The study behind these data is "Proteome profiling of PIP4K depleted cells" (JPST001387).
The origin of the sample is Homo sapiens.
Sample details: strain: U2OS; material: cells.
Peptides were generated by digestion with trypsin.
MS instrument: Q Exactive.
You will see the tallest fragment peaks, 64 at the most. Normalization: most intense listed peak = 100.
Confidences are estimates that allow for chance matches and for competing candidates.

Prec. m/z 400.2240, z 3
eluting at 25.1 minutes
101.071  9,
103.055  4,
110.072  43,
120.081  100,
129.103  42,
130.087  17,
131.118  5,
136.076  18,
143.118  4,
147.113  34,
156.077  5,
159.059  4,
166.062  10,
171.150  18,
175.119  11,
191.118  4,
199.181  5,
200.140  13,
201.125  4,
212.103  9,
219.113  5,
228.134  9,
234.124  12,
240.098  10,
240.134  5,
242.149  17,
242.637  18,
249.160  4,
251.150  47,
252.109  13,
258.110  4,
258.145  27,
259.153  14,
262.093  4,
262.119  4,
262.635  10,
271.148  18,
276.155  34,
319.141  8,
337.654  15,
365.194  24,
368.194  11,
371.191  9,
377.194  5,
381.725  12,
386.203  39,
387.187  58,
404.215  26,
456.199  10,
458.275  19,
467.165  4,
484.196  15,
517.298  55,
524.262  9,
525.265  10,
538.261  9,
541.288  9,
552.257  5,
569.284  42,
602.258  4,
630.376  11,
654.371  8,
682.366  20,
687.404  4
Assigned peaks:
101.07,Imm-Q
110.07,Imm-H
120.08,Imm-F
129.10,y1-H2O
130.09,y1-NH3
147.11,y1
234.12,int. NF-CO
240.10,int. QE-H2O
242.15,int. IQ
251.15,b2
252.11,int. HN
258.11,int. QE
258.15,y2-H2O
259.15,y4^2+
262.12,int. NF
276.16,y2
319.14,int. NFG
365.19,b3
371.19,int. IQE
386.20,y3-H2O
387.19,y3-NH3
404.22,y3
456.20,int. HNFG
517.30,y4
541.29,a5
552.26,b5-NH3
569.28,b5
630.38,y5
654.37,a6
682.37,b6
687.40,y6
Possible sequences:
- IHNFGLIQEK	secure
Modifications: none | Formula: C55H87N15O15 | Precursor error: -0.4 ppm | Backbone bonds with an ion: 8 of 9 | Species: Homo sapiens | Neutral mass: 1197.650 Da | Residues whose order the peaks leave open: I1-H2